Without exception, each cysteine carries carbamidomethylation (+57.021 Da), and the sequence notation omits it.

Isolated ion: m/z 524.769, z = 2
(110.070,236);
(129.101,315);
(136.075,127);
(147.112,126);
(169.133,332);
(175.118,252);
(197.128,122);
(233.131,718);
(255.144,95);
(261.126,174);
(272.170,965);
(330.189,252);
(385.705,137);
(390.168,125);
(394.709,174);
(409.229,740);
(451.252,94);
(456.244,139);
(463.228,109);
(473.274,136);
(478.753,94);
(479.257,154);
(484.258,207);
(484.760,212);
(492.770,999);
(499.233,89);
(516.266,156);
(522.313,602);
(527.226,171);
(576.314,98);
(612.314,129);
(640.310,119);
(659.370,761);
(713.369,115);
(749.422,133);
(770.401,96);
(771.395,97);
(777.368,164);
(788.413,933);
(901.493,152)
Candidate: M[+15.9949]IEHLHPR
Probability correct: 99%
Elemental formula: C45H73N15O12S
Calculated mass: 1047.5284 Da
Matched intensity: 79%
Cleavages seen: 7 of 7
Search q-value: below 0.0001
Observed mass: 1047.523 Da
Residues the ladder does not order: none
Fragment annotation: y1 = 175.12 | y2 = 272.17 | y3 = 409.23 | y4 = 522.31 | y5 = 659.37 | y5^2 = 330.19 | y6 = 788.41 | y6^2 = 394.71 | y7 = 901.49 | y7^2 = 451.25 | b2 = 261.13 | b3 = 390.17 | b4 = 527.23 | b5 = 640.31 | b6 = 777.37 | y2-NH3 = 255.14 | y6-H2O = 770.40 | y6-H2O^2 = 385.71 | b2-CH4SO = 197.13 | b4-CH4SO = 463.23 | b5-CH4SO = 576.31 | b6-CH4SO = 713.37 | a2 = 233.13 | a4 = 499.23 | a5 = 612.31 | parent-CH4SO^2 = 492.77 | imm(H) = 110.07

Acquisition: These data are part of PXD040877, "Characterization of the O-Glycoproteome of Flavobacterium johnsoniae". This sample is of Flavobacterium johnsoniae UW101 origin. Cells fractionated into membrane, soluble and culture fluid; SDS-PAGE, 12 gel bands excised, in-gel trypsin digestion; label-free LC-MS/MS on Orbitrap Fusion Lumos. Experimental condition: strain: UW101; material: soluble fraction; extract: SDS-PAGE gel bands, trypsin digest. Protein cleavage by trypsin. The spectra were recorded on Orbitrap Fusion Lumos.